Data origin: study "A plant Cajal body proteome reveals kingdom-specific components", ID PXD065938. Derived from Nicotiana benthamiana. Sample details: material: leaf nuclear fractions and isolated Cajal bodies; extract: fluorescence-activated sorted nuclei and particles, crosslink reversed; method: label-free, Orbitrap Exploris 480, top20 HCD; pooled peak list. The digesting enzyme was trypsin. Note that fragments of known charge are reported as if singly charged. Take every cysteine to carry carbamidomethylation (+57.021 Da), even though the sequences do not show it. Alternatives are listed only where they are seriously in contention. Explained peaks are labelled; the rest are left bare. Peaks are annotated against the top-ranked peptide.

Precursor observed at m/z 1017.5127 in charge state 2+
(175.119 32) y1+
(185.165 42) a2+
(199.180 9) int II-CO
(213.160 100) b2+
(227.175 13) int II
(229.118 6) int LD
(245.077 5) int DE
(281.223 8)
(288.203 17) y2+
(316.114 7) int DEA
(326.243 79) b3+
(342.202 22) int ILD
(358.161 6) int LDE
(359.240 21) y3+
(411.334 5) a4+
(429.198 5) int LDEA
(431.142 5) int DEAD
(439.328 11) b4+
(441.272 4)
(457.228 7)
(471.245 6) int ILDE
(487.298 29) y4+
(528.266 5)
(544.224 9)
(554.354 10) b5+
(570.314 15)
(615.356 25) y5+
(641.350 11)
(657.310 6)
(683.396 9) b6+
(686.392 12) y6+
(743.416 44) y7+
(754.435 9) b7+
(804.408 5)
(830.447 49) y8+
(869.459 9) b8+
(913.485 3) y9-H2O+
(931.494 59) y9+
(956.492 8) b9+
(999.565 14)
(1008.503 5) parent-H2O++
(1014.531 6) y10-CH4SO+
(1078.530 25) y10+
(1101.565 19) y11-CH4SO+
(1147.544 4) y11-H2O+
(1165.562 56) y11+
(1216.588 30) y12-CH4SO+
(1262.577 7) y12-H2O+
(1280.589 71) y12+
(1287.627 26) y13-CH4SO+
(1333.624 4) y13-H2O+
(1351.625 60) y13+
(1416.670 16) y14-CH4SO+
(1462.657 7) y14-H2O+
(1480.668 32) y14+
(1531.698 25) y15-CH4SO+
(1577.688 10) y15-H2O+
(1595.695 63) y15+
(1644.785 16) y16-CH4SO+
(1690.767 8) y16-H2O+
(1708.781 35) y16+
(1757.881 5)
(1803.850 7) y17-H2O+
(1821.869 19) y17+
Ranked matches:
#1 VIILDEADSM(ox)TSGAQQALR: 99%
Formula: C84H144N24O32S; Calculated mass: 2033.0099 Da; Precursor error: +0.5 ppm; Explained intensity: 93%; Bond coverage: 17 of 18; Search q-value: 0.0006; From protein: Replication factor C subunit 2 (LOC104220498, A0A1U7VXI4); Location: 115-133; Order taken from the database: V1-I2